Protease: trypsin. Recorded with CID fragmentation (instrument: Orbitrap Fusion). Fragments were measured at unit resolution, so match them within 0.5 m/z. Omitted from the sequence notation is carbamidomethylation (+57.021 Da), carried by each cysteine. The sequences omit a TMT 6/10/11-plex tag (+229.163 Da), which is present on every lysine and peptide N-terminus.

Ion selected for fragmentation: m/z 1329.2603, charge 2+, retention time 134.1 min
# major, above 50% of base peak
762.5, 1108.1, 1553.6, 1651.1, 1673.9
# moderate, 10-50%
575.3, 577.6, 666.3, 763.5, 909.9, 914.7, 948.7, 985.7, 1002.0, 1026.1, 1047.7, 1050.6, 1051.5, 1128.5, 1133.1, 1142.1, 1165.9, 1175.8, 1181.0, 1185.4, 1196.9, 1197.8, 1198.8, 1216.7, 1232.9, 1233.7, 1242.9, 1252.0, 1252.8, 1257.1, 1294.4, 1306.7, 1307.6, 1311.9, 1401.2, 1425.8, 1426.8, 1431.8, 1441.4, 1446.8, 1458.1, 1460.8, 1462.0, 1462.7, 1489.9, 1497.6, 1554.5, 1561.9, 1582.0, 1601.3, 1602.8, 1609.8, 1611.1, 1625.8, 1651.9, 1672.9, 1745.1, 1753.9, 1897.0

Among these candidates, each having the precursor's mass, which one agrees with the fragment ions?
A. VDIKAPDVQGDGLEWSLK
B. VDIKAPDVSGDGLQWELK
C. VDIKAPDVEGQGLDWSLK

C - VDIKAPDVEGQGLDWSLK. How many b and y ions match? 10 for A, 7 for B and 14 for C.

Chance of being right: 99%
Peaks accounted for: 762.5: y4; 1047.7: y7; 1175.8: y8; 1232.9: y9; 1460.8: y11; 1672.9: y13; 914.7: b4; 985.7: b5; 1197.8: b7; 1425.8: b9; 948.7: b14^2+; 763.5: y4 iso1; 1198.8: b7 iso1; 1233.7: y9 iso1; 1462.0: y11 iso1